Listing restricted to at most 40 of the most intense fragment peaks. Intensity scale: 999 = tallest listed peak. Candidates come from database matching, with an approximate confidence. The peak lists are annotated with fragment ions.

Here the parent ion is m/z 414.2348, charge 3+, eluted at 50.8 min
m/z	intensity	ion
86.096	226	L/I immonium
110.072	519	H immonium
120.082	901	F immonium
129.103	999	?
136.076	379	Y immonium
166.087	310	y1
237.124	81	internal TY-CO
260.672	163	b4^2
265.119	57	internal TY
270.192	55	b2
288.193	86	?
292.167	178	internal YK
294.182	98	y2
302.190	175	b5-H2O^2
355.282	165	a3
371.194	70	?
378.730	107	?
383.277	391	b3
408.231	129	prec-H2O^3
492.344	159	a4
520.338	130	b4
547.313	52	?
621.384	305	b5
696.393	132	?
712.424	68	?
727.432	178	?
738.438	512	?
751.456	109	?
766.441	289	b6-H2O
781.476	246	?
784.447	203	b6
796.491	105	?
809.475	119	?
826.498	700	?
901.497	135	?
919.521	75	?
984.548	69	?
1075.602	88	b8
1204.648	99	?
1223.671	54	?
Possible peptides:
1. RILHTYYKF (firm)
Mass error: +4.9 ppm; Explained intensity: 56%; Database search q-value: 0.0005; Precursor neutral mass: 1239.683 Da; Residues whose order the peaks leave open: R1-I2

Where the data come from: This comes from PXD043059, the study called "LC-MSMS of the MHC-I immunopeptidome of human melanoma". This sample is of Homo sapiens origin. Conditions of this sample: extract: MHC class I immunoprecipitated peptides. Peptides analyzed as is, no protease digest. Spectra were acquired on orbitrap.